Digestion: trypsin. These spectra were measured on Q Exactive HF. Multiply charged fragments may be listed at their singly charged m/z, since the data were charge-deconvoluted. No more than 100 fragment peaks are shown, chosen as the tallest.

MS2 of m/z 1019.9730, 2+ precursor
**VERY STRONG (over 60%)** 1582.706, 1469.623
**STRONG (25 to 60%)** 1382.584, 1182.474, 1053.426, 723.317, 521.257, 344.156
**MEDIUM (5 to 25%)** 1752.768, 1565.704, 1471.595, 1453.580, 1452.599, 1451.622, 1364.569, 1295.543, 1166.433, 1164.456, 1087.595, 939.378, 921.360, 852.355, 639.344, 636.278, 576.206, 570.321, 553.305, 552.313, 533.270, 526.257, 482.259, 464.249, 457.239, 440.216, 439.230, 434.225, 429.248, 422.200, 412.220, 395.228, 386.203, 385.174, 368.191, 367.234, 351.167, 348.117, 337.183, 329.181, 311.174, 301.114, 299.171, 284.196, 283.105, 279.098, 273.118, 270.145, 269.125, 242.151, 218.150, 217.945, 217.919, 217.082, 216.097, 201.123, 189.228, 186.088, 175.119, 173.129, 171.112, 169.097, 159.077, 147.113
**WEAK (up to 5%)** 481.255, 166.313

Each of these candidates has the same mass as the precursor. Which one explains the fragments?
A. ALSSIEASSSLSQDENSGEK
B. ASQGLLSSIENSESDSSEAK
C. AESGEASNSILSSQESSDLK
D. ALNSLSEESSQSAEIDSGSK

Selected: B, ASQGLLSSIENSESDSSEAK. In terms of matched b and y ions, the counts are 1 for A, 18 for B, 1 for C and 3 for D.

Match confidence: 99%
Annotation: 1469.623 (y14); 1582.706 (y15); 1182.474 (y11); 723.317 (y7); 1382.584 (y13); 521.257 (y5); 344.156 (b4); 1053.426 (y10); 852.355 (y8); 429.248 (a5); 939.378 (y9); 457.239 (b5); 1295.543 (y12); 439.230 (b5-H2O); 1164.456 (y11-H2O); 299.171 (internal-QGL); 434.225 (y4); 218.150 (y2); 1451.622 (y14-H2O); 1364.569 (y13-H2O); 1452.599 (y14-NH3); 570.321 (b6); 284.196 (internal-GLL); 269.125 (b3-H2O); 440.216 (b5-NH3); 639.344 (b7-H2O); 216.097 (internal-SQ); 273.118 (internal-SQG); 201.123 (y2-NH3); 1565.704 (y15-NH3); 552.313 (b6-H2O); 386.203 (internal-SQGL); 636.278 (y6); 159.077 (b2); 553.305 (b6-NH3); 329.181 (y3-H2O); 147.113 (y1); 186.088 (internal-QG); 171.112 (internal-GL); 217.082 (internal-SE)